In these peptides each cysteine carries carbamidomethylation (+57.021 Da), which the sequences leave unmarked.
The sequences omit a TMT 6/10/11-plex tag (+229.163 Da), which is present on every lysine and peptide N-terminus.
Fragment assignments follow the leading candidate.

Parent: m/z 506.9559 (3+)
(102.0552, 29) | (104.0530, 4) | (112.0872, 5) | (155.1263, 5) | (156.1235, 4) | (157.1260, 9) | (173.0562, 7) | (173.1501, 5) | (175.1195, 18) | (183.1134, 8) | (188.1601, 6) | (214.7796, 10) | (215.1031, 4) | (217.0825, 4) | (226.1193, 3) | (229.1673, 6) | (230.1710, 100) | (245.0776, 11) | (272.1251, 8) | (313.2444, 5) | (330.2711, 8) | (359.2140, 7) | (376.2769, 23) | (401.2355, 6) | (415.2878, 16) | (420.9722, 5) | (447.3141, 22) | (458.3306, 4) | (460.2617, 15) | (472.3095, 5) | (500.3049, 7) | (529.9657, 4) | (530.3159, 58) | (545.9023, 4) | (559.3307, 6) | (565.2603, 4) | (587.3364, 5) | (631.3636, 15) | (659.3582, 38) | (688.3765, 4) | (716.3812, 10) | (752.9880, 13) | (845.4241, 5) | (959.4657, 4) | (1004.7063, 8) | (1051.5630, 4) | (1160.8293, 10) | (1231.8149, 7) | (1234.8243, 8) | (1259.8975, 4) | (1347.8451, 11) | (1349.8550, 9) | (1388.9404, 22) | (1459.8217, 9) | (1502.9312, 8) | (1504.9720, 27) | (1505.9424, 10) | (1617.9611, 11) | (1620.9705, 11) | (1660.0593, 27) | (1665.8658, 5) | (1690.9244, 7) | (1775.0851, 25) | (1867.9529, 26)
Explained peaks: 376.2769 y1 | 447.3141 y2 | 401.2355 b2 | 500.3049 b3 | 587.3364 b4 | 716.3812 b5 | 845.4241 b6 | 959.4657 b7 | 472.3095 a3 | 102.0552 E immonium | 230.1710 cleaved tag
Candidate: NGVSEENLAK - very likely, 90%
Monoisotopic mass: 1517.8455 Da | Cleavages seen: 8 of 9 | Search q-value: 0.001 | Order taken from the database: N1-G2

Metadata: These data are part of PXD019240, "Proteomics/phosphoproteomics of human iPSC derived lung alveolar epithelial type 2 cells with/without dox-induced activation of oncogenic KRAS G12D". Sample source (organism): Homo sapiens. Protein digestion was performed with trypsin. The measurements were made on Q Exactive HF-X. Fragments with a clear isotope pattern were recalculated as singly charged ions.